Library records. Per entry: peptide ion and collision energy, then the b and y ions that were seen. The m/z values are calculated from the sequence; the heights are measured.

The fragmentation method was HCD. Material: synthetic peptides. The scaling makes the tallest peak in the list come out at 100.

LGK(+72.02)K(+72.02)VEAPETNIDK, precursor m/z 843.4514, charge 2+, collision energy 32
147.1128,20 "y1+"
171.1128,5 "b2+"
262.1397,24 "y2+"
371.2289,100 "b3+"
375.2238,8 "y3+"
484.2766,1 "b8++"
489.2667,10 "y4+"
548.7979,1 "b9++"
558.2826,2 "y10++"
571.3450,31 "b4+"
590.3144,23 "y5+"
658.3406,4 "y11++"
670.4134,20 "b5+"
719.3570,4 "y6+"
758.3987,5 "y12++"
786.9094,1 "y13++"
799.4560,22 "b6+"
816.4098,76 "y7+"
870.4931,13 "b7+"
887.4469,46 "y8+"
1016.4895,82 "y9+"
1115.5579,62 "y10+"
1311.6791,1 "b11+"
1315.6740,38 "y11+"

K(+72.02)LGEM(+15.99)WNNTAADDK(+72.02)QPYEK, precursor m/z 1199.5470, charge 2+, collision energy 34
147.1128,7 "y1+"
276.1554,18 "y2+"
314.2074,9 "b2+"
371.2289,12 "b3+"
536.2715,100 "y4+"
617.2820,13 "b10++"
647.3069,23 "b5+"
864.4462,15 "y6+"
979.4731,12 "y7+"
1094.5000,11 "y8+"
1165.5371,19 "y9+"
1236.5742,12 "y10+"
1337.6219,11 "y11+"
1565.7078,9 "y13+"

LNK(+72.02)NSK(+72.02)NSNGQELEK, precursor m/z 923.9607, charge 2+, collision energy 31
147.1128,56 "y1+"
228.1343,22 "b2+"
276.1554,35 "y2+"
389.2395,34 "y3+"
428.2504,100 "b3+"
472.2458,1 "b7++"
518.2820,42 "y4+"
542.2933,15 "b4+"
609.8017,1 "y10++"
629.3253,22 "b5+"
646.3406,13 "y5+"
703.3621,54 "y6+"
710.3392,3 "y12++"
729.8446,3 "b12++"
786.3867,3 "b13++"
810.3972,8 "y13++"
817.4050,33 "y7+"
829.4414,4 "b6+"
867.4186,3 "y14++"
904.4371,70 "y8+"
943.4843,2 "b7+"
1018.4800,80 "y9+"
1144.5593,1 "b9+"
1201.5808,7 "b10+"
1218.5961,36 "y10+"
1305.6281,51 "y11+"
1419.6710,39 "y12+"
1458.6819,4 "b12+"
1571.7660,1 "b13+"
1619.7871,2 "y13+"

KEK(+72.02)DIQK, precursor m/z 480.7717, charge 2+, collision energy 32
147.1128,100 "y1+"
252.1448,3 "y4++"
258.1448,71 "b2+"
275.1714,21 "y2+"
287.1476,11 "b4++"
388.2554,31 "y3+"
458.2609,14 "b3+"
503.2824,24 "y4+"
573.2878,27 "b4+"
686.3719,15 "b5+"
703.3985,55 "y5+"
814.4305,8 "b6+"
832.4411,3 "y6+"